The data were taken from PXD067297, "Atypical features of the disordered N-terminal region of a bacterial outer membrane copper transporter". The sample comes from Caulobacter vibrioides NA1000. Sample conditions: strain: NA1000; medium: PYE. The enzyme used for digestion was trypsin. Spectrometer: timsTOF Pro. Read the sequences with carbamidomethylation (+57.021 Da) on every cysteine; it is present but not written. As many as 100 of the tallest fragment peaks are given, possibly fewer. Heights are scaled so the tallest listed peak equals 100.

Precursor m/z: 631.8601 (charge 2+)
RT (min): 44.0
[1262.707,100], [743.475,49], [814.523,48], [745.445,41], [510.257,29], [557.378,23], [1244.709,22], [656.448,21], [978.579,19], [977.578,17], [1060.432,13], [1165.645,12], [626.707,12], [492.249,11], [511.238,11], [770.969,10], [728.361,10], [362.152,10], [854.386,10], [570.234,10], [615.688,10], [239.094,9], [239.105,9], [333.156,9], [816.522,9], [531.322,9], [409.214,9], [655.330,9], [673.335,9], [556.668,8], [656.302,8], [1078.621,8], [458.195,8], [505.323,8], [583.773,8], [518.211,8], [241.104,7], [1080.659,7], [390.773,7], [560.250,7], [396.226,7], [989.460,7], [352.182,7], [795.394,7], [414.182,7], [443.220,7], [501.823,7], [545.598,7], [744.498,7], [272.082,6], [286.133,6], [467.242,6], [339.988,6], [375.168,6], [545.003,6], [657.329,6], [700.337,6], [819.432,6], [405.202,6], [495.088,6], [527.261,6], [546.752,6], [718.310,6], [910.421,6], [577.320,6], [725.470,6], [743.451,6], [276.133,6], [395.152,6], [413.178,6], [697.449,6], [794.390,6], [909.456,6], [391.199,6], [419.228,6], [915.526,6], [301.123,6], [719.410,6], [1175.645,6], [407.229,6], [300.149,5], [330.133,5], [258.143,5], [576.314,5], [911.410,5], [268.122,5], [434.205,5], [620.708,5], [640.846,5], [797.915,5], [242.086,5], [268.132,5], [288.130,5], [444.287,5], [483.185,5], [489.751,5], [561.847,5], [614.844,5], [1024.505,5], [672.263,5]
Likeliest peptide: PSTYASVLGVLR (prob. 0.99)
Chemical formula: C57H95N15O17 | Calculated monoisotopic mass: 1261.7030 Da | Matched intensity: 33% | Bond coverage: 8 of 11
Identified fragments: a3 = 258.14 | b3-H2O = 268.13 | y4 = 444.29 | y5 = 557.38 | y6 = 656.45 | y7-H2O = 725.47 | y7 = 743.48 | y8 = 814.52 | b8 = 819.43 | y9 = 977.58 | y9 isotope = 978.58 | y10 = 1078.62 | y11 = 1165.65 | prec = 1262.71